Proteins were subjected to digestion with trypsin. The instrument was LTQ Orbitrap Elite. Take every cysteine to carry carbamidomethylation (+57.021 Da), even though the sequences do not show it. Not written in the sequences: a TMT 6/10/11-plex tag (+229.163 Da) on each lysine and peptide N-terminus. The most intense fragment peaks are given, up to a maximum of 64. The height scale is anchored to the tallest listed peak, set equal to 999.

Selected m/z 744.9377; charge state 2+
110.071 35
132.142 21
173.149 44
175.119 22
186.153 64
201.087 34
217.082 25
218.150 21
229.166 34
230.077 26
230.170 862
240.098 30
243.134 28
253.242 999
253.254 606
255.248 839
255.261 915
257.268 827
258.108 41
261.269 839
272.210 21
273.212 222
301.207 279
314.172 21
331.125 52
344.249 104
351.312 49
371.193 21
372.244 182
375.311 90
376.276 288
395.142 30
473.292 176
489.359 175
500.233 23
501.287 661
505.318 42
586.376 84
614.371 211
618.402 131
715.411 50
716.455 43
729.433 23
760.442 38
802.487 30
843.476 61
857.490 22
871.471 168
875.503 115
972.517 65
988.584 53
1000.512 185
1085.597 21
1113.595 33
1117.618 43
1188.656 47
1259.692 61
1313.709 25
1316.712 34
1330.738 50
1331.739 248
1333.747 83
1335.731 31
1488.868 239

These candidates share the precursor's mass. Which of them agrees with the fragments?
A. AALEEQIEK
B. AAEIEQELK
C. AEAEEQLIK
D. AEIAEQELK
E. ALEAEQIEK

B

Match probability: 99%
Matched peaks: 376.276 (y1+), 489.359 (y2+), 618.402 (y3+), 875.503 (y5+), 988.584 (y6+), 1188.656 (y8+), 301.207 (b1+), 372.244 (b2+), 501.287 (b3+), 614.371 (b4+), 871.471 (b6+), 1000.512 (b7+), 1113.595 (b8+), 729.433 (y4-NH3+), 857.490 (y5-H2O+), 273.212 (a1+), 344.249 (a2+), 473.292 (a3+), 586.376 (a4+), 843.476 (a6+), 972.517 (a7+), 1085.597 (a8+), 1488.868 (parent+), 314.172 (int. AEI), 371.193 (int. IEQ), 500.233 (int. EIEQ), 230.170 (intact tag)